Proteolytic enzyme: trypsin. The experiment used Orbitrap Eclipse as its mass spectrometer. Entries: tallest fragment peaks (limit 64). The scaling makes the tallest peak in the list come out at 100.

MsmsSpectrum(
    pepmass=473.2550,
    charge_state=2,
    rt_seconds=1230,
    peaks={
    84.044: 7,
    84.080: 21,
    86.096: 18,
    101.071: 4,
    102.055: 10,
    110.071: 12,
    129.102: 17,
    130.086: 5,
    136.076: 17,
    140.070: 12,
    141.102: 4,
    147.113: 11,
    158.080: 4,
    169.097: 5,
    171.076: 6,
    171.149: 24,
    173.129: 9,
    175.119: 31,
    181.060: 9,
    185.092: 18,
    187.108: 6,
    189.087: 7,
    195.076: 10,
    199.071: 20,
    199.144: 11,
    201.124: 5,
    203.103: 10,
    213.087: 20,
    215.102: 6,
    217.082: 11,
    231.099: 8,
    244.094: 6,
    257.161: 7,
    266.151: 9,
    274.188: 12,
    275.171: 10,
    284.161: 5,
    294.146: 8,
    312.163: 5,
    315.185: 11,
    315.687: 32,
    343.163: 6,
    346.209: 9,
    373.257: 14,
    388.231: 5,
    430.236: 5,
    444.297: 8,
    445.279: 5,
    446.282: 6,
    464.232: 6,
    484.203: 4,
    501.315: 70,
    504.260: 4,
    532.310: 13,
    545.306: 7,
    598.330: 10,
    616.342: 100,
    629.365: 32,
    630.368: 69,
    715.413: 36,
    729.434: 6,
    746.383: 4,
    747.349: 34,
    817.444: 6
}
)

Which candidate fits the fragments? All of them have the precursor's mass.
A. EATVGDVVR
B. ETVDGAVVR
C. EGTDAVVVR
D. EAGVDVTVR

Answer: B, ETVDGAVVR.

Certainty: 0.99
Interpreted peaks: 175.119: y1, 274.188: y2, 373.257: y3, 444.297: y4, 501.315: y5, 616.342: y6, 715.413: y7, 231.099: b2, 257.161: y2-NH3, 598.330: y6-H2O, 213.087: b2-H2O, 484.203: b5-H2O, 102.055: a1, 203.103: a2, 244.094: internal DGA, 343.163: internal VDGA, 84.044: immonium E-H2O
Further peaks fit a co-eluting peptide: ESVPSVAGAK [z=2] - 147.113: y1, 217.082: b2, 275.171: y3, 346.209: y4, 445.279: y5, 532.310: y6, 629.365: y7